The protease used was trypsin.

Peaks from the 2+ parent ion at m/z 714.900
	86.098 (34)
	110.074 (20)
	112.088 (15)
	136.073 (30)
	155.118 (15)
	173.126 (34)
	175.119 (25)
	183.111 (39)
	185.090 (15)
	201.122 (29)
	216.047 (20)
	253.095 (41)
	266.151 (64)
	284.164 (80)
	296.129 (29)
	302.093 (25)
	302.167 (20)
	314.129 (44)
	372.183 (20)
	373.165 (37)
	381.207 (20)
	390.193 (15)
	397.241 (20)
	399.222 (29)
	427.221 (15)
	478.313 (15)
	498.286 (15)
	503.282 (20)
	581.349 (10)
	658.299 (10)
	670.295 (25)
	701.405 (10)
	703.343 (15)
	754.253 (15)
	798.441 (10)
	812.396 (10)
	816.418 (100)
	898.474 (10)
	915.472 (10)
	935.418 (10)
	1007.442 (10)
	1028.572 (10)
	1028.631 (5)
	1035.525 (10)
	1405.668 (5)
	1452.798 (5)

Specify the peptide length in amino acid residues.
The peptide has 13 residues.

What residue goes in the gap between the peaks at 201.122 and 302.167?
Delta = 101.045; match: threonine (T) (residue mass 101.048).

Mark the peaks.
390.19 (y3 +QDK), 503.28 (y4 +L), 816.42 (y7 +PSE), 915.47 (y8 +V), 1028.57 (y9 +L), 201.12 (b2 +VT), 302.17 (b3 +T), 372.18 (y3-H2O), 373.17 (y3-NH3), 898.47 (y8-NH3), 183.11 (b2-H2O), 284.16 (b3-H2O), 173.13 (a2), 185.09 (int PS), 314.13 (int PSE), 397.24 (int LVPS), 427.22 (int PSEL), 670.30 (int PSELQD), 86.10 (imm(L/I))

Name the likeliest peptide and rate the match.
VTTVLVPSELQDK 0.99

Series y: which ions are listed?
y3, y4, y7, y8 and y9.